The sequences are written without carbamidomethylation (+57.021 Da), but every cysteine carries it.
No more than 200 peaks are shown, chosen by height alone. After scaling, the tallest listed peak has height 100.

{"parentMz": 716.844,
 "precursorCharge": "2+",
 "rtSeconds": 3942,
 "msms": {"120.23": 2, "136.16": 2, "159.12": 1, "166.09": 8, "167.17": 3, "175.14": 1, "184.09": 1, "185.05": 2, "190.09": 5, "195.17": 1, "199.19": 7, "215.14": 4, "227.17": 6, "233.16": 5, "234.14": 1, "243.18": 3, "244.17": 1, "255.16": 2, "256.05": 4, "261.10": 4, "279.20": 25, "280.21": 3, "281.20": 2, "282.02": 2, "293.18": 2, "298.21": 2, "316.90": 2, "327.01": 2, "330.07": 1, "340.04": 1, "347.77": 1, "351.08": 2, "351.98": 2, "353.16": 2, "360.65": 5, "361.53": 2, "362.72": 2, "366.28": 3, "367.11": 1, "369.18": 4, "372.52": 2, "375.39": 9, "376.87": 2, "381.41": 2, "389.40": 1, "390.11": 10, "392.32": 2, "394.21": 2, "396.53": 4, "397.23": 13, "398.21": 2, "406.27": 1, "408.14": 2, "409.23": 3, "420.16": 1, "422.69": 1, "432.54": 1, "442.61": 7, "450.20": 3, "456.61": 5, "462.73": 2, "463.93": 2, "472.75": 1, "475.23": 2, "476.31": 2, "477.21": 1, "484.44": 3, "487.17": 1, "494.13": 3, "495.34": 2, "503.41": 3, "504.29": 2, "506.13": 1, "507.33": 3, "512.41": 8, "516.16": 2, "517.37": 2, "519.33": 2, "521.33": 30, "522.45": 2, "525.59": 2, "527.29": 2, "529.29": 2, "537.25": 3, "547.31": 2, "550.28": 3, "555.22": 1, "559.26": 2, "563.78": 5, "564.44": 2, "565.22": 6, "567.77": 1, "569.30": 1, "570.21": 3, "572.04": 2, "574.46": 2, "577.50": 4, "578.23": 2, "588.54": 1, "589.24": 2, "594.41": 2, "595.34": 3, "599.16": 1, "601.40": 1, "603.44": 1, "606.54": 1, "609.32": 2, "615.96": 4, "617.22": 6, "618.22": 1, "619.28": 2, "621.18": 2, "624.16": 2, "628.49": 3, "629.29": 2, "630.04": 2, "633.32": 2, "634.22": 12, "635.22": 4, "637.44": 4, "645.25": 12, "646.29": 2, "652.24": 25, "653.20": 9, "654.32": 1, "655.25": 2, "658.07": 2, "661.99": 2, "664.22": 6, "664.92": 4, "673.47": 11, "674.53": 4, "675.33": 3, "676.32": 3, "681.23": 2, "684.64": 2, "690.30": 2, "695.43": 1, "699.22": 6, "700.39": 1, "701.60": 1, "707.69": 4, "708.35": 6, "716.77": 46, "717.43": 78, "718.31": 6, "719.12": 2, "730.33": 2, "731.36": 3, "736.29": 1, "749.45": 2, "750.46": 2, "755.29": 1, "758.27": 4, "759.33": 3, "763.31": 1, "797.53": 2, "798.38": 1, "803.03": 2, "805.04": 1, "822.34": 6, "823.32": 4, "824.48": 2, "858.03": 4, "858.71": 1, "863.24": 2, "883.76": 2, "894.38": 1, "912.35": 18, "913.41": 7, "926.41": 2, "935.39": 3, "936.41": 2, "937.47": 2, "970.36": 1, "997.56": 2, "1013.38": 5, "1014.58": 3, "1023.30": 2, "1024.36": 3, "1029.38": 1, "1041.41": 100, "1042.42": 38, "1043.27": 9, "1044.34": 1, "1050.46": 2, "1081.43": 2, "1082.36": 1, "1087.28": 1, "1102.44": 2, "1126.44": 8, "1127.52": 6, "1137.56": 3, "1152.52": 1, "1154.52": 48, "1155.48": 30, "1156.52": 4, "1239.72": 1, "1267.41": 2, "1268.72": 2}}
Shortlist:
1. DSGHPASPYEIIF	confident, 99%
PTMs: none
Elemental formula: C66H93N15O21
Monoisotopic mass: 1431.6670 Da
Cleavages seen: 9 of 12
Peptide ends: one end was not made by the enzyme
Residues whose order the peaks leave open: D1-H4
Identified fragments: [(1041.41, "b10+"), (1154.52, "b11+"), (1042.42, "b10+ M+1"), (1155.48, "b11+ M+1"), (521.33, "y4+"), (279.20, "y2+"), (652.24, "b7+"), (912.35, "b9+"), (397.23, "b4+"), (634.22, "b7-H2O+"), (375.39, "b8++"), (653.20, "b7+ M+1"), (166.09, "y1+"), (1126.44, "a11+"), (913.41, "b9+ M+1"), (565.22, "b6+"), (635.22, "b7-H2O+ M+1"), (369.18, "a4+"), (537.25, "a6+"), (731.36, "b8-H2O+"), (494.13, "b5+"), (136.16, "imm. Y"), (547.31, "b6-H2O+"), (398.21, "b4+ M+1"), (522.45, "y4+ M+1")]

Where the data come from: Organism(s): Sus scrofa domesticus. Recorded for this sample: strain: Duroc; material: seminal plasma extracellular vesicles; method: nano-LC C18, Orbitrap Fusion Lumos, positive mode, data-dependent acquisition. The protein sample was treated with trypsin for digestion. Fragmentation used: HCD. Low-resolution MS/MS; allow 0.5 m/z on fragment masses.